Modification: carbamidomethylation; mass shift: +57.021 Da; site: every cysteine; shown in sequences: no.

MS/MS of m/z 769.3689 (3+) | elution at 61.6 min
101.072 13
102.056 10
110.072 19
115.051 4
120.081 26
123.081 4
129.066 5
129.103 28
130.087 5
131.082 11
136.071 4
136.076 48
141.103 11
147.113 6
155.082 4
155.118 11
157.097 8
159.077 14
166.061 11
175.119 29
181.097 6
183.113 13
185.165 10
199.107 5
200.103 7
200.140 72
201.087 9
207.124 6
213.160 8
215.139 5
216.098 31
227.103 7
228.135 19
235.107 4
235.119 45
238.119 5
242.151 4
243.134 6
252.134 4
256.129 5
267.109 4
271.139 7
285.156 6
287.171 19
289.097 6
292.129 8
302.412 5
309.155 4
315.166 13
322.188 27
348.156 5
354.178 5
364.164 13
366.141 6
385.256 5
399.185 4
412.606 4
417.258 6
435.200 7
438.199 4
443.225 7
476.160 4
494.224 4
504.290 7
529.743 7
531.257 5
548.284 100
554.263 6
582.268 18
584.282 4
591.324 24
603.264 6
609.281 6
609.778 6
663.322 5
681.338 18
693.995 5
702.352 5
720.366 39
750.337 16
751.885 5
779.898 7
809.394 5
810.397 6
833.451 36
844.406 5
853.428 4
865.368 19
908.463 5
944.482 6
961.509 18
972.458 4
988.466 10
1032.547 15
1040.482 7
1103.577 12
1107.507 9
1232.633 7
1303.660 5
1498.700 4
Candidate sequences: {"NIPHEAFVYQK[+114.0429]DSDPEFR": "99%"}
Calculated monoisotopic mass: 2305.0764 Da
Mass error: +3.7 ppm
Explained intensity: 43%
Cleavages seen: 9 of 17
From protein: 4'-phosphopantetheine phosphatase (PANK4, Q9NVE7)
Precursor neutral mass: 2305.085 Da
Order not shown by the fragments: N1-I2, P3-F7, Y9-Q10, S13-D14, P15-E16
Interpreted peaks: 101.07 = Imm-Q, 102.06 = Imm-E, 110.07 = Imm-H, 120.08 = Imm-F, 136.08 = Imm-Y, 175.12 = y_1, 200.14 = a_2, 228.14 = b_2, 322.19 = y_2, 348.16 = int. EAF, 364.16 = int. PHE, 435.20 = int. PHEA, 531.26 = y_4-NH3, 548.28 = y_4, 554.26 = y_8²⁺, 582.27 = int. PHEAF, 609.28 = y_9-H2O²⁺, 609.78 = y_9-NH3²⁺, 681.34 = int. PHEAFV, 750.34 = y_6, 809.39 = b_7, 865.37 = y_7, 908.46 = b_8, 1107.51 = y_8

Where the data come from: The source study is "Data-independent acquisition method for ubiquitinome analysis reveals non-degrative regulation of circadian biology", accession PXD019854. Derived from Homo sapiens. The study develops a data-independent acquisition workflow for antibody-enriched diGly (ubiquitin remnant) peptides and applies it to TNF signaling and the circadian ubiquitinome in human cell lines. The sample: strain: U2OS; material: cells; treatment: MG132 (proteasome inhibitor); dose: 10 µM; time: 4 h; medium: DMEM with 10% fetal bovine serum; extract: diGly (K-ε-GG) antibody enrichment; fraction: pool P1. Peptides were produced with trypsin as the protease. These are HCD spectra acquired on Q Exactive.